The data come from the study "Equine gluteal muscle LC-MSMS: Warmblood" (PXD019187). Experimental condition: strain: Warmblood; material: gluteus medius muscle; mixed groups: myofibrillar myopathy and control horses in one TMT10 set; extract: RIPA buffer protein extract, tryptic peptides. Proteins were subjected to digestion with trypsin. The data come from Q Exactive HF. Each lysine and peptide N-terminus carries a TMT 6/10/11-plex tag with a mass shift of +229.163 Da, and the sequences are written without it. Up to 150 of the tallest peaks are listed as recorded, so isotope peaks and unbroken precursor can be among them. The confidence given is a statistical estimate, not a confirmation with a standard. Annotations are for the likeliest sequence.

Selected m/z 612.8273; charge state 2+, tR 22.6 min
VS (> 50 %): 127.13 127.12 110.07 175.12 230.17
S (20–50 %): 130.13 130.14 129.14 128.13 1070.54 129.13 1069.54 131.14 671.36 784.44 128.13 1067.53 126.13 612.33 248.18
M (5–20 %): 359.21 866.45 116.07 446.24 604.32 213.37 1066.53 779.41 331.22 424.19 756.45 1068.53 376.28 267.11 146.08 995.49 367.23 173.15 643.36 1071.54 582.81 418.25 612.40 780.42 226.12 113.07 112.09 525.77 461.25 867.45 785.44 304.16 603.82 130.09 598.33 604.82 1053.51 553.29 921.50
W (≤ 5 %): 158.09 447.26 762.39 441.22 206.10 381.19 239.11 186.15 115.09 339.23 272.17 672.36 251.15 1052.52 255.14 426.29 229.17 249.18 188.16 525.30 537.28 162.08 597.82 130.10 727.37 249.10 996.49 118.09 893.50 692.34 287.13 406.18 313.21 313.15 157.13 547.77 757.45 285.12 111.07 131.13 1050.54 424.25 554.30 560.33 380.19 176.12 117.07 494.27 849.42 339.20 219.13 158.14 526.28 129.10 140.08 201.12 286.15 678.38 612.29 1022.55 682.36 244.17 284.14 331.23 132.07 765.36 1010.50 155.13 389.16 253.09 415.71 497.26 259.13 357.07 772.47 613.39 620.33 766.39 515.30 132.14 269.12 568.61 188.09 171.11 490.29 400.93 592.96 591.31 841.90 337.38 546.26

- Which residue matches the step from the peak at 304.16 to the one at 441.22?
  Gap: 137.06 | Match: histidine (H) | Residue mass: 137.06

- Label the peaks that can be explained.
  - y1 +R, 175.12
- y2 +E, 304.16
- y3 +H, 441.22
- y4 +L, 554.30
- y5 +Q, 682.36
- y6 +P, 779.41
- y7 +S, 866.45
- b1 +E, 359.21
- b2 +S, 446.24
- b4 +PQ, 671.36
- b5 +L, 784.44
- b6 +H, 921.50
- b6²⁺, 461.25
- b7 +E, 1050.54
- b7²⁺, 525.77
- y1-NH3, 158.09
- y2-H2O, 286.15
- y2-NH3, 287.13
- y3-NH3, 424.19
- y4-NH3, 537.28
- y6-NH3, 762.39
- y7-NH3, 849.42
- a1, 331.22
- a2, 418.25
- a3, 515.30
- a4, 643.36
- a5, 756.45
- a6, 893.50
- a7, 1022.55
- p-H2O²⁺, 603.82
- p-NH3²⁺, 604.32
- PQ internal, 226.12
- HE-CO internal, 239.11
- HE-H2O internal, 249.10
- LH internal, 251.15
- HE internal, 267.11
- SPQ internal, 313.15
- PQL internal, 339.20
- LHE internal, 380.19
- Imm-H, 110.07
- Imm-R-NH3, 112.09
- cleaved tag, 230.17
- reporter, 126.13
- reporter, 127.12
- reporter, 127.13
- reporter, 128.13
- reporter, 128.13
- reporter, 129.13
- reporter, 129.14
- reporter, 130.13
- reporter, 130.14
- reporter, 131.13
- reporter, 131.14
- Imm-H isotope, 111.07
- reporter isotope, 132.14
- y1 isotope, 176.12
- b2 isotope, 447.26
- b7²⁺ isotope, 526.28
- p-NH3²⁺ isotope, 604.82
- b4 isotope, 672.36
- a5 isotope, 757.45
- y6 isotope, 780.42
- b5 isotope, 785.44
- y7 isotope, 867.45

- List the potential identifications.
  ESPQLHER
How sure: 0.99

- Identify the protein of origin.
  Junctophilin (JPH2, F6YGX0), residues 432 to 439.